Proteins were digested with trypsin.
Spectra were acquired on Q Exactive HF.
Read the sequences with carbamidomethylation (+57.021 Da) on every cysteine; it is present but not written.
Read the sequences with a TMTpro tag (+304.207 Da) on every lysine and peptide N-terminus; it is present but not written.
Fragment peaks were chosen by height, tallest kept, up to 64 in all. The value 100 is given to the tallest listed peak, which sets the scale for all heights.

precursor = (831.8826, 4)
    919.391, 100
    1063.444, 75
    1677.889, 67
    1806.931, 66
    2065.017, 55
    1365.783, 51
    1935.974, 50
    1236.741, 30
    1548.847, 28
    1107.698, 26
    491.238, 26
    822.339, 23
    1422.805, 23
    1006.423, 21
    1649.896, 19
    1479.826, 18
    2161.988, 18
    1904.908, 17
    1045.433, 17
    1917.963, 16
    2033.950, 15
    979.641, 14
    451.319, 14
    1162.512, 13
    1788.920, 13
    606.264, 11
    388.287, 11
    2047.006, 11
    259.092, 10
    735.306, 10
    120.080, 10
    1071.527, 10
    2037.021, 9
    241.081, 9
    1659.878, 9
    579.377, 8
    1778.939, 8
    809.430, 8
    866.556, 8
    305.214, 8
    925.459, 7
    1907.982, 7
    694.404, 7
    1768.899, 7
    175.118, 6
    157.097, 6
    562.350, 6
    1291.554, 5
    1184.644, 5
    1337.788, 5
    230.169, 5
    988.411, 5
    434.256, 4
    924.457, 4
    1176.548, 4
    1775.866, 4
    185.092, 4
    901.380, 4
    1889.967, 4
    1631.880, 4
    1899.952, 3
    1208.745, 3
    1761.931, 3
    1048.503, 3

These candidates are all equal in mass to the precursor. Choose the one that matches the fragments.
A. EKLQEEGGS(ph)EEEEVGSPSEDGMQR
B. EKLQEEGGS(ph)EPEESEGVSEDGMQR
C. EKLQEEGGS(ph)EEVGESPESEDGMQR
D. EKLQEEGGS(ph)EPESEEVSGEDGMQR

A; EKLQEEGGS(ph)EEEEVGSPSEDGMQR.

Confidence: very strong
Peak labels: 919.391 (y8) | 1063.444 (y10) | 1677.889 (b10-H3PO4) | 1806.931 (b11-H3PO4) | 2065.017 (b13-H3PO4) | 1365.783 (b6) | 1935.974 (b12-H3PO4) | 1236.741 (b5) | 1548.847 (b9-H3PO4) | 1107.698 (b4) | 491.238 (y4) | 822.339 (y7) | 1422.805 (b7) | 1006.423 (y9) | 1479.826 (b8) | 1904.908 (b11) | 1045.433 (y10-H2O) | 2033.950 (b12) | 979.641 (b3) | 1162.512 (y11) | 606.264 (y5) | 259.092 (int EE) | 735.306 (y6) | 241.081 (int EE-H2O) | 866.556 (b2) | 305.214 (cleaved tag) | 175.118 (y1) | 157.097 (int VG) | 1291.554 (y12) | 1337.788 (a6) | 988.411 (y9-H2O) | 434.256 (b1) | 1775.866 (b10) | 185.092 (int SP) | 901.380 (y8-H2O) | 1208.745 (a5)